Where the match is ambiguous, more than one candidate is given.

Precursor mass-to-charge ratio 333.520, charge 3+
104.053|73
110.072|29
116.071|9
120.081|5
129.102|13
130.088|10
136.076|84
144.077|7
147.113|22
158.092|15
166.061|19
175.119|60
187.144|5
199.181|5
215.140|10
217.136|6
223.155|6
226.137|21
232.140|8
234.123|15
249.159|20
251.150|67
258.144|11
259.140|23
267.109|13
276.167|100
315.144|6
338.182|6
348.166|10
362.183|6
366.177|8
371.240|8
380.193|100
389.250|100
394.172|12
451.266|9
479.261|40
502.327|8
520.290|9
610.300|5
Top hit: IHEVMITR - firm
Chemical formula: C43H75N13O12S
Monoisotopic mass: 997.5379 Da
Intensity explained: 71%
Order not fixed by the main ion series: I1-H2
Assigned peaks:
ion	m/z
y1+	175.119
y2+	276.167
y3+	389.250
y4+	520.290
b2+	251.150
b3+	380.193
b4+	479.261
b5+	610.300
y1-NH3+	158.092
y2-NH3+	259.140
y3-H2O+	371.240
b3-H2O+	362.183
a2+	223.155
a4+	451.266
internal IT-CO	187.144
internal IT	215.140
internal HE	267.109
internal HEV-H2O	348.166
internal HEV	366.177
imm M	104.053
imm H	110.072

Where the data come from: The proteins underwent trypsin digestion. MS/MS on Q Exactive HF, fragmentation by HCD.